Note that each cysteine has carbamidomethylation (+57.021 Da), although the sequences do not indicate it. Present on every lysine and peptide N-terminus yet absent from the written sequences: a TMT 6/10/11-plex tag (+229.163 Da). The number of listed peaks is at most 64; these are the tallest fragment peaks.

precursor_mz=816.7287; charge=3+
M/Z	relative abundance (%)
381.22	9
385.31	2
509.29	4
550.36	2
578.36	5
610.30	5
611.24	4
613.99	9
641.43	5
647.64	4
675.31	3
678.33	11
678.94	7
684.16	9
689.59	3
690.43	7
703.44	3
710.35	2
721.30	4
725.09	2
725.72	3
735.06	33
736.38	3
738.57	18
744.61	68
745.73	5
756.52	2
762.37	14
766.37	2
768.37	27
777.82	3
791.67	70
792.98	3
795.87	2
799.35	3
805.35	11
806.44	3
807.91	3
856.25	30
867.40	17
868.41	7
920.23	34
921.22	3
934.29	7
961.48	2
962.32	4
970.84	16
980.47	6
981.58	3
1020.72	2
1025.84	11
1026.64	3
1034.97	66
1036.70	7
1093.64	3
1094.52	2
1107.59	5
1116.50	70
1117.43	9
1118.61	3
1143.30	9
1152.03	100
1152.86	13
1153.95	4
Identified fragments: 381.22 y3; 509.29 y4; 610.30 y5; 738.57 y6; 867.40 y7; 980.47 y8; 1093.64 y9; 613.99 b9 2+; 678.33 b10 2+; 735.06 b11 2+; 791.67 b12 2+; 856.25 b13 2+; 920.23 b14 2+; 970.84 b15 2+; 1034.97 b16 2+; 1116.50 b17 2+; 1152.03 b18 2+; 868.41 y7 13C; 981.58 y8 13C; 1094.52 y9 13C
Possible peptides: {"DVMWGEHAAELLEQTQYAQ": "99%"}
Elemental formula: C105[13C]4H163N26[15N]O35S; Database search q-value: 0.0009; Protein match: Narbonolide/10-deoxymethynolide synthase PikA1 (PAPYR_8948, A0ABQ8U9J5); Precursor neutral mass: 2447.164 Da; Termini: one end was not made by the enzyme; Residues whose order the peaks leave open: D1-A9

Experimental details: Taxonomy: Paratrimastix pyriformis. Proteolysis: trypsin. The mass spectrometer used was Orbitrap Fusion, with CID as the fragmentation method. The fragment scans are low resolution (about ±0.5 m/z).